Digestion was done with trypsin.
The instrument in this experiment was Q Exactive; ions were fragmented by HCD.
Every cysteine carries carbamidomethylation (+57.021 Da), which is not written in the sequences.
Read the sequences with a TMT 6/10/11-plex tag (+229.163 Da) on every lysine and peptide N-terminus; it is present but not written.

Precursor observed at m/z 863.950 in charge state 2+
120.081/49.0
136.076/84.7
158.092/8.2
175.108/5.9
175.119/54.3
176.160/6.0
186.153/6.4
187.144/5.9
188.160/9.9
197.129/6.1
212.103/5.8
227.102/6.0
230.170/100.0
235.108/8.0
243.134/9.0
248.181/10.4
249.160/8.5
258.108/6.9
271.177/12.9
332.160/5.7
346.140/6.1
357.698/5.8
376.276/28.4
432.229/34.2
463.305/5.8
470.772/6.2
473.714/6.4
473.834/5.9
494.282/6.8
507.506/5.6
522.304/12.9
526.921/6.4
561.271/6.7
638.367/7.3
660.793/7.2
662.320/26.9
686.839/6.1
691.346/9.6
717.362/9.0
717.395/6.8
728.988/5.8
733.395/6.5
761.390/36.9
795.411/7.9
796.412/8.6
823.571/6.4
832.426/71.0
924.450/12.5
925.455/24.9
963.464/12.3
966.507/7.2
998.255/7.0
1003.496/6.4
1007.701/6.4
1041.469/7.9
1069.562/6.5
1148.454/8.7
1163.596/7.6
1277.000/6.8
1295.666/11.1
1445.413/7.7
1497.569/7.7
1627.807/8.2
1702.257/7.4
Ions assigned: {"y1+": 175.119, "y4+": 522.304, "y8+": 966.507, "y11+": 1295.666, "b2+": 432.229, "b3+": 561.271, "b4+": 662.320, "b5+": 761.390, "b6+": 832.426, "b7+": 963.464, "y1-NH3+": 158.092, "y2-NH3+": 271.177, "a5+": 733.395, "int. AY": 235.108, "int. IE": 243.134, "Y immonium": 136.076, "tag ion": 230.170}
Best match: SDETVAMIEAYLR
Chance of being right: 99%
Modified residues: only the fixed ones | Elemental formula: C72[13C]4H124N17[15N]O25S | Theoretical neutral mass: 1725.8810 Da | Matched intensity: 55% | Bond coverage: 8 of 12 | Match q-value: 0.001 | Observed mass: 1725.885 Da